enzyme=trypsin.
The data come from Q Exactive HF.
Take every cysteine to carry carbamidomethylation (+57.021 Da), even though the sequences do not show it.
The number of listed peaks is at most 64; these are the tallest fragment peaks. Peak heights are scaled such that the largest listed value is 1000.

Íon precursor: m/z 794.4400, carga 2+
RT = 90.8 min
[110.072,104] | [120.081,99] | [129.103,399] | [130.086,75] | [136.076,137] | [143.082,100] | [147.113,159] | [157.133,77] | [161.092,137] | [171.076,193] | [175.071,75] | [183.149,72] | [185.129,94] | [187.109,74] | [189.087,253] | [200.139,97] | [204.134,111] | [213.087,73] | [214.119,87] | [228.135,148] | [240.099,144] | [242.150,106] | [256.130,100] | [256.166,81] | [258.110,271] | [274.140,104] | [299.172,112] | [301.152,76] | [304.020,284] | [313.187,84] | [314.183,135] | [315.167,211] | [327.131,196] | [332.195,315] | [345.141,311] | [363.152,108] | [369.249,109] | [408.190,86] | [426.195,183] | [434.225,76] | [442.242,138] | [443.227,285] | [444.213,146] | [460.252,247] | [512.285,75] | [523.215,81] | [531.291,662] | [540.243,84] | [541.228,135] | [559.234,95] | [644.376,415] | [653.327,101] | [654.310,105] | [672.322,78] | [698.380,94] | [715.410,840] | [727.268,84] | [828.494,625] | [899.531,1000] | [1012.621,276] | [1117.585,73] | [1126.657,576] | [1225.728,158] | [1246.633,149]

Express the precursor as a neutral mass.
Mass (neutral) 1586.865 Da, computed as (m/z − 1.00728) × 2.

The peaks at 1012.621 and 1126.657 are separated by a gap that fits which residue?
Here the gap is 114.036, a match for asparagine (N) with its residue mass of 114.043.

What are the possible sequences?
STSSVNLAIALAQQGK, firm, 99%

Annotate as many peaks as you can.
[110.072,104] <?> | [120.081,99] <?> | [129.103,399] <y1-H2O> | [130.086,75] <y1-NH3> | [136.076,137] <?> | [143.082,100] <?> | [147.113,159] <y1> | [157.133,77] <int LA-CO> | [161.092,137] <a2> | [171.076,193] <b2-H2O> | [175.071,75] <int SS> | [183.149,72] <?> | [185.129,94] <int LA> | [187.109,74] <y2-NH3> | [189.087,253] <b2> | [200.139,97] <int NL-CO> | [204.134,111] <y2> | [213.087,73] <?> | [214.119,87] <int VN> | [228.135,148] <int NL> | [240.099,144] <?> | [242.150,106] <?> | [256.130,100] <int SSV-H2O> | [256.166,81] <int AIA> | [258.110,271] <b3-H2O> | [274.140,104] <int SSV> | [299.172,112] <int NLA> | [301.152,76] <int SVN> | [304.020,284] <?> | [313.187,84] <int LAQ> | [314.183,135] <y3-H2O> | [315.167,211] <y3-NH3> | [327.131,196] <?> | [332.195,315] <y3> | [345.141,311] <b4-H2O> | [363.152,108] <b4> | [369.249,109] <int LAIA> | [408.190,86] <?> | [426.195,183] <?> | [434.225,76] <?> | [442.242,138] <y4-H2O> | [443.227,285] <y4-NH3> | [444.213,146] <b5-H2O> | [460.252,247] <y4> | [512.285,75] <?> | [523.215,81] <?> | [531.291,662] <y5> | [540.243,84] <?> | [541.228,135] <?> | [559.234,95] <b6-NH3> | [644.376,415] <y6> | [653.327,101] <?> | [654.310,105] <?> | [672.322,78] <b7-NH3> | [698.380,94] <y7-NH3> | [715.410,840] <y7> | [727.268,84] <?> | [828.494,625] <y8> | [899.531,1000] <y9> | [1012.621,276] <y10> | [1117.585,73] <?> | [1126.657,576] <y11> | [1225.728,158] <y12> | [1246.633,149] <?>

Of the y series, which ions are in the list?
y1, y2, y3, y4, y5, y6, y7, y8, y9, y10, y11 and y12.

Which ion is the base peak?
At m/z 899.531 the ion is y9, which denotes the last 9 residues (AIALAQQGK), charge 1+.